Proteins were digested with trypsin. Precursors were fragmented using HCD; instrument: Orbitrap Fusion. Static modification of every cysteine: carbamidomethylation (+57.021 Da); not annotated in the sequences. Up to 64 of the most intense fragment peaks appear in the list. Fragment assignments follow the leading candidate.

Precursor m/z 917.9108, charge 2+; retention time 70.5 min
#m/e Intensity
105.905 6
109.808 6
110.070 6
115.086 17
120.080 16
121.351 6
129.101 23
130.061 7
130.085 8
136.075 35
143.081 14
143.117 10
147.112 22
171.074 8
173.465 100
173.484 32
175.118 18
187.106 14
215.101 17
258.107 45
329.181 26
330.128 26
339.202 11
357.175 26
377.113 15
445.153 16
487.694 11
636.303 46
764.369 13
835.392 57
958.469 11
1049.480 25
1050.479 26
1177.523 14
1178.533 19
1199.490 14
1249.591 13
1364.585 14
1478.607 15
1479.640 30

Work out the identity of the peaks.
147.112 -> y1 +K | 636.303 -> y5 | 835.392 -> y7 +AQ | 1049.480 -> y9 +DV | 143.081 -> b1 +[+43.0058]-V | 258.107 -> b2 +D | 357.175 -> b3 +V | 129.101 -> y1-H2O | 130.085 -> y1-NH3 | 115.086 -> a1 | 329.181 -> a3 | 330.128 -> int DVD | 377.113 -> int SCE | 445.153 -> int DVDD | 1050.479 -> y9+i

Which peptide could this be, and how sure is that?
1. [+43.0058]-VDVDDAQDVAQSCEIK 85%

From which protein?
von Willebrand factor A domain-containing 7-like protein (ROHU_035706, A0A498LD80), residues 59 to 74 (shared; other genes: 1).

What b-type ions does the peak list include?
b1, b2 and b3.